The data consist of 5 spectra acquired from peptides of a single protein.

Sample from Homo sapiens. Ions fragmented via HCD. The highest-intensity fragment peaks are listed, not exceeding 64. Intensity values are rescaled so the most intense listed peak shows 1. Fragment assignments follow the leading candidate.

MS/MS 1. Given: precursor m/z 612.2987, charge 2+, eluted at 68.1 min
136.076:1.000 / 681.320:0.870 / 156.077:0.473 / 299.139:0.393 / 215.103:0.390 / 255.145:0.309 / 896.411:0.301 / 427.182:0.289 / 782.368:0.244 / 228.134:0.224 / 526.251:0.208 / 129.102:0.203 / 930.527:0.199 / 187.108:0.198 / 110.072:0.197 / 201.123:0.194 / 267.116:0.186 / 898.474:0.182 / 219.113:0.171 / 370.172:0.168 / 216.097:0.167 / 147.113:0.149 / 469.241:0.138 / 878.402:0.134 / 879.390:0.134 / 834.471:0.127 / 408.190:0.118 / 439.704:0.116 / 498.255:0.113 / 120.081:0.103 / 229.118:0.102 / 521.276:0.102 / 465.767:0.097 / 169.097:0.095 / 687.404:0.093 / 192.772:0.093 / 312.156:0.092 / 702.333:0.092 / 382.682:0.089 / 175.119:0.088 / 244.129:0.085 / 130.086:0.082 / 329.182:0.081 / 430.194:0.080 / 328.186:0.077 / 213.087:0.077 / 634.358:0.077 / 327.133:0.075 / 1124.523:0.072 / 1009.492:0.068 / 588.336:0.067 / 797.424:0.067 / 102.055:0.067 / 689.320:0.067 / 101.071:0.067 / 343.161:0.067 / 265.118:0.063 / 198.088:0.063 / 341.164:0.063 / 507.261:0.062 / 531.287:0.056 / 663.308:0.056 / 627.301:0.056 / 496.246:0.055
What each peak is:
110.072 Imm-H
156.077 y1
187.108 a2
198.088 int(NT-H2O)
201.123 int(DI-CO)
213.087 int(PD)
215.103 b2
216.097 int(NT)
228.134 int(IN)
229.118 int(DI)
255.145 y2
312.156 int(PDV)
328.186 b3
329.182 int(INT)
341.164 y6++
343.161 int(DIN)
370.172 y3
382.682 y7-H2O++
427.182 int(PDVD)
439.704 y8-H2O++
469.241 y4
496.246 y9-H2O++
526.251 b5-NH3
663.308 y6-H2O
681.320 y6
782.368 y7
878.402 y8-H2O
879.390 y8-NH3
896.411 y8
1009.492 y9
1124.523 y10
What it could be:
- VDINTPDVDVH 99%

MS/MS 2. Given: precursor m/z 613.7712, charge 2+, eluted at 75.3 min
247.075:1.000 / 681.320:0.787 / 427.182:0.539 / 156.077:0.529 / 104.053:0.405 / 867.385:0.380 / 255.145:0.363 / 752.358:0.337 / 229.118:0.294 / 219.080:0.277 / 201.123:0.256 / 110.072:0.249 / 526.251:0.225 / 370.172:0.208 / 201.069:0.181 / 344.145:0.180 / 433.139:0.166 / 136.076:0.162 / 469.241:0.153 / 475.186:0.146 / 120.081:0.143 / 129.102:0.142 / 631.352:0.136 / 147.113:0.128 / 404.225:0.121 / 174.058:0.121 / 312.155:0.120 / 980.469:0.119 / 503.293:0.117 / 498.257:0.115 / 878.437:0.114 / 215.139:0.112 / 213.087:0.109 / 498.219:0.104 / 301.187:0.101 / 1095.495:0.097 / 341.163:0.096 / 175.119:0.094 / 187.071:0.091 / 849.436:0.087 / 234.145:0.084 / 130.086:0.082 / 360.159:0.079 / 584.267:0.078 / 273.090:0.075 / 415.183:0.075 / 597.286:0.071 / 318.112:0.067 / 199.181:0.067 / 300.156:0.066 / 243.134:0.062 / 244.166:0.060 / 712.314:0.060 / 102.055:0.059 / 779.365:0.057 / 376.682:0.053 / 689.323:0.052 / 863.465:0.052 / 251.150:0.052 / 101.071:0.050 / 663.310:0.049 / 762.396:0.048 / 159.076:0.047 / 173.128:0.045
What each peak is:
104.053 Imm-M
110.072 Imm-H
156.077 y1
159.076 int(DA-CO)
187.071 int(DA)
201.123 int(DI-CO)
213.087 int(PD)
219.080 a2
229.118 int(DI)
247.075 b2
255.145 y2
300.156 int(IDA)
312.155 int(PDV)
341.163 y6++
344.145 int(DID)
360.159 b3
370.172 y3
376.682 y7++
415.183 int(DIDA)
427.182 int(PDVD)
469.241 y4
475.186 b4
526.251 int(PDVDV)
584.267 y5
663.310 y6-H2O
681.320 y6
752.358 y7
867.385 y8
980.469 y9
1095.495 y10
What it could be:
- MDIDAPDVDVH 99%

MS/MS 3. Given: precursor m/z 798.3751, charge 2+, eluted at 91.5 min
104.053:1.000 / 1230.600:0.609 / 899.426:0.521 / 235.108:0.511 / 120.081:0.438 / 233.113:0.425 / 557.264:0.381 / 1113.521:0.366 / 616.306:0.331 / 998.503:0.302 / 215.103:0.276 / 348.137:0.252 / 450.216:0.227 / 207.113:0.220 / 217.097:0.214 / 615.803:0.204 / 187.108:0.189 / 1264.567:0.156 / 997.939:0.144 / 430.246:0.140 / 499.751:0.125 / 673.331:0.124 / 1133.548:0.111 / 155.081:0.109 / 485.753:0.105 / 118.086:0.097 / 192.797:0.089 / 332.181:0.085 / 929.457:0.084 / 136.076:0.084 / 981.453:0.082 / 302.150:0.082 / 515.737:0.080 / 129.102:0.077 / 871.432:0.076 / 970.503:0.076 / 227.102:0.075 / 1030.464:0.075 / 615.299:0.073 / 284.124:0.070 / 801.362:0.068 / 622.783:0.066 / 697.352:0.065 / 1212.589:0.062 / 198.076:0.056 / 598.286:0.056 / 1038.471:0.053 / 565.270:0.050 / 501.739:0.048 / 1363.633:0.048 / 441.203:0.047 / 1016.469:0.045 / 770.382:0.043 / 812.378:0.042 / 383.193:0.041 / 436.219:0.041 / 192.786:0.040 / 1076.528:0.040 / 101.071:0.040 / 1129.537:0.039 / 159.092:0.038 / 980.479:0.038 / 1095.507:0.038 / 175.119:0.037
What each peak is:
104.053 Imm-M
118.086 y1
120.081 Imm-F
155.081 int(PG)
207.113 a2
215.103 y2-H2O
217.097 b2-H2O
227.102 int(PE)
233.113 y2
235.108 b2
284.124 int(EGP)
302.150 int(PGF)
332.181 y3
348.137 b3-H2O
383.193 int(GPEV)
430.246 int(PGFK)
615.299 y6
615.803 y12++
616.306 int(PGFKGE)
801.362 y8
929.457 y9
981.453 b9
1038.471 b10
1076.528 y10
1133.548 y11
1212.589 y12-H2O
1230.600 y12
1264.567 b12
1363.633 b13
What it could be:
- FSMPGFKGEGPEVDV 99%

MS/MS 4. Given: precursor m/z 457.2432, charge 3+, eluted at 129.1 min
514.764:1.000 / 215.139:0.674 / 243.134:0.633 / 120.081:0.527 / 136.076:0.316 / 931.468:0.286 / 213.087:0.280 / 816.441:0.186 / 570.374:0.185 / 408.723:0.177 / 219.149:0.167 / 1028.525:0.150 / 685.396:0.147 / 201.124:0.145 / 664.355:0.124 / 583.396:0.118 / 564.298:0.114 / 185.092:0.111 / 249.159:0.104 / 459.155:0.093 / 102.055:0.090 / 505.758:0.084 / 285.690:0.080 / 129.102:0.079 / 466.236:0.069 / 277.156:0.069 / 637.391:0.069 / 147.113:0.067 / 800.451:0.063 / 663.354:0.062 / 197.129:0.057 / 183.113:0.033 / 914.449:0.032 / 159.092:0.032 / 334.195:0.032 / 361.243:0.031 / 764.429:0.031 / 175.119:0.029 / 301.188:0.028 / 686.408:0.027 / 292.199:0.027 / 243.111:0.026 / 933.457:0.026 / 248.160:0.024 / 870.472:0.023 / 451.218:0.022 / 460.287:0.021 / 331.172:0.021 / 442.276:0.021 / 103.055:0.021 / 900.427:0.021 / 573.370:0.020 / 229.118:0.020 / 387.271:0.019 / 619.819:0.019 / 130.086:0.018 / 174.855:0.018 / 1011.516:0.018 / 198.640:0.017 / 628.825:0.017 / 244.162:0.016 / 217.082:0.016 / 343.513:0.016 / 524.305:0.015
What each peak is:
102.055 Imm-E
129.102 y1-H2O
130.086 y1-NH3
147.113 y1
185.092 int(PD-CO)
197.129 int(VP)
201.124 int(EV-CO)
213.087 int(PD)
215.139 a2
229.118 int(EV)
243.134 b2
285.690 y5++
301.188 y3
343.513 y9+++
408.723 y7++
459.155 int(PDMN(+0.98))
466.236 y8++
505.758 y9-H2O++
514.764 y9++
564.298 y10++
570.374 y5
619.819 y11-H2O++
628.825 y11++
685.396 y6
816.441 y7
914.449 y8-NH3
931.468 y8
1028.525 y9
What it could be:
- LEVPDMN(+0.98)IRGPK 99%

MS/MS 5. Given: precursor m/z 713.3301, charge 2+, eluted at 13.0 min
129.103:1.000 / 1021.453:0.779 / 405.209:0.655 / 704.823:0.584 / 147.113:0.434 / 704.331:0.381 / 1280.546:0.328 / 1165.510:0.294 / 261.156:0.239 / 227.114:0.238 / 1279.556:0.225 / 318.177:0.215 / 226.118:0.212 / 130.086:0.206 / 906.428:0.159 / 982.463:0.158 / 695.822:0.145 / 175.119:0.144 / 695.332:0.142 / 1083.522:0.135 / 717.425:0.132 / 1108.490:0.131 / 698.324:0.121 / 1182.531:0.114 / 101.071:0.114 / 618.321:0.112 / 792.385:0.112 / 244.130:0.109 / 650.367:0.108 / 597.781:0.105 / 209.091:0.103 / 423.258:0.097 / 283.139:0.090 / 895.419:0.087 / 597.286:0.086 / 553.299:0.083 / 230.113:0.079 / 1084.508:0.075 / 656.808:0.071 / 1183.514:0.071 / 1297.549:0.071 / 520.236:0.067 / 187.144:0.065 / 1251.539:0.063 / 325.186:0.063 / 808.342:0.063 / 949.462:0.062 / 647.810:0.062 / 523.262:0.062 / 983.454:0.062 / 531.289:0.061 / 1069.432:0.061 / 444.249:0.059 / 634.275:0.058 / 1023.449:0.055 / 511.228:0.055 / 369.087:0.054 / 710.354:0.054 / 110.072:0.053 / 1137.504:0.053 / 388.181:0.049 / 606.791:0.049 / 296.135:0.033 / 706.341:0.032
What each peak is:
129.103 y1-H2O
130.086 y1-NH3
147.113 y1
227.114 b2-NH3
244.130 y2-NH3
261.156 y2
318.177 y3
388.181 y4-NH3
405.209 y4
511.228 b10++
520.236 y5
531.289 b5
618.321 b6
634.275 y6
704.331 precursor-H2O++
704.823 precursor-NH3++
792.385 b8
808.342 y8
906.428 b9
1021.453 b10
1069.432 y11
1108.490 b11
1165.510 b12
1182.531 y12
1279.556 b13
What it could be:
- SRLSSSSSNDSGNK 99%

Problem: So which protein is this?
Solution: Neuroblast differentiation-associated protein AHNAK (AHNAK, Q09666).